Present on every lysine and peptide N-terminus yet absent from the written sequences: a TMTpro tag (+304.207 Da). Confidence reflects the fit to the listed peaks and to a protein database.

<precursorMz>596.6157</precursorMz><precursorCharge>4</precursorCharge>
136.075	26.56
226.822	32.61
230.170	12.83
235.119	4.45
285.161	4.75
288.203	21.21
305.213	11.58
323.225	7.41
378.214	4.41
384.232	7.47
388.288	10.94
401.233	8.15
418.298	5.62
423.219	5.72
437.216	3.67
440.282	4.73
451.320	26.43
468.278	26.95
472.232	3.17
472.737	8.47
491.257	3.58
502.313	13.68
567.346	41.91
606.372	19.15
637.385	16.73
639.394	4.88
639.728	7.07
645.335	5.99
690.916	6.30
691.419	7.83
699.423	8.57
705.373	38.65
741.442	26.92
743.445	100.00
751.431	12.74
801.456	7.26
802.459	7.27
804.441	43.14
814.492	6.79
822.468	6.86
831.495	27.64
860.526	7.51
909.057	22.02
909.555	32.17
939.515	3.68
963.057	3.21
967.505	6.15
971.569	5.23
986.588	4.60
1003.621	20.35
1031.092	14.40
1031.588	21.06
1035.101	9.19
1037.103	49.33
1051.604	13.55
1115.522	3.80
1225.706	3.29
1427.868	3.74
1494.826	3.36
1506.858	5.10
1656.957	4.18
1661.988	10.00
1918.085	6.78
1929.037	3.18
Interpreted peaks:
mz,ion
567.35,b2
909.56,y10++ M+1
468.28,b1
136.08,imm Y
909.06,y10++
288.20,y2
1003.62,y6
606.37,y10+++
502.31,y6++
305.21,tag ion
699.42,b10+++
401.23,b4++
691.42,b6++ M+1
860.53,y9++
802.46,b4 M+1
801.46,b4
639.73,y11+++ M+1
814.49,int(PHFK)
690.92,b6++
639.39,y11+++
440.28,a1
986.59,y6-NH3
Putative peptide: YVPHFKPGKELR
Confidence in the match: 99%
Modifications: only the fixed ones
Calculated mass: 2382.4358 Da
Precursor error: -0.9 ppm
Share of listed intensity explained: 35%
Cleavages seen: 6 of 11
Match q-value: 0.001
Order not shown by the fragments: F5-K6, P7-E10, L11-R12

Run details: Protease: trypsin. Tandem mass spectra were obtained on Orbitrap Fusion Lumos.